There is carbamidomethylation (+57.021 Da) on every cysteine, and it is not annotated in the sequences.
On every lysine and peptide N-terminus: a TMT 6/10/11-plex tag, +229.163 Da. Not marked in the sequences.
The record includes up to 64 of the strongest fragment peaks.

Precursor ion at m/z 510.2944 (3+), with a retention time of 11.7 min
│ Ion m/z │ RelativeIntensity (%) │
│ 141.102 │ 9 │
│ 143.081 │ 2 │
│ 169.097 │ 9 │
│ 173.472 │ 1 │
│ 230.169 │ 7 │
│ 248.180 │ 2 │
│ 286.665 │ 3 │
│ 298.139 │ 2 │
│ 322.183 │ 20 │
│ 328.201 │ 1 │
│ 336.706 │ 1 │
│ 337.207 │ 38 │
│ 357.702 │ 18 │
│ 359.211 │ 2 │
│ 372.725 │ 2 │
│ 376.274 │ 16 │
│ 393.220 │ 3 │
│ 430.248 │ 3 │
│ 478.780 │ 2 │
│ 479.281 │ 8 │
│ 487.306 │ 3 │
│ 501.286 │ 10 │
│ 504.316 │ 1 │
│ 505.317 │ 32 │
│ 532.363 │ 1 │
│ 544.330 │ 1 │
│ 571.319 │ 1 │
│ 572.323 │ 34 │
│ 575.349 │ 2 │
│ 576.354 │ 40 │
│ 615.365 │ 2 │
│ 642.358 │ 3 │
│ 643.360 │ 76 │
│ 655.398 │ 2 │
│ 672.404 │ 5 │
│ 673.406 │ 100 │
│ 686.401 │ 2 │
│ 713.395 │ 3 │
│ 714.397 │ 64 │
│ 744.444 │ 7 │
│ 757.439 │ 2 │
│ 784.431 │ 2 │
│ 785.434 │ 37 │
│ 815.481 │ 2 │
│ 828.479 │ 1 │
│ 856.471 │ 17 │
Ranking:
1) EAAAAAAAPAEK	high
PTMs: only the fixed ones; Formula: C61[13C]8H115N15[15N]2O21; Theoretical neutral mass: 1527.8663 Da; Precursor error: -3.2 ppm; Matched intensity: 89%; Protein match: PH domain-containing protein (CTHT_0043960, G0S8Z2); Taxon: Chaetomium thermophilum; Neutral mass: 1527.861 Da; Residues the ladder does not order: none
Fragment assignments: 141.102: internal-AP-CO | 143.081: internal-AA | 169.097: internal-AP | 230.169: intact tag | 298.139: internal-PAE | 328.201: y4-H2O 2+ | 337.207: y4 2+ | 359.211: b1 | 372.725: y5 2+ | 376.274: y1 | 430.248: b2 | 479.281: y8 2+ | 487.306: y2-H2O | 501.286: b3 | 505.317: y2 | 544.330: a4 | 572.323: b4 | 576.354: y3 | 615.365: a5 | 643.360: b5 | 655.398: y4-H2O | 673.406: y4 | 686.401: a6 | 714.397: b6 | 744.444: y5 | 757.439: a7 | 785.434: b7 | 815.481: y6 | 828.479: a8 | 856.471: b8

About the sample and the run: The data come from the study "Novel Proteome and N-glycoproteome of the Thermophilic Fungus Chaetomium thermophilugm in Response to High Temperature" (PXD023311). Species: Thermochaetoides thermophila. Sample details: strain: CGMCC 3.17990; material: mycelium; medium: CCM medium; time: 3 days growth; temperature: 30, 50 and 55 °C mixed in one TMT set; fraction: 8. For digestion, trypsin was used. Spectra from Q Exactive Plus, fragmentation method HCD.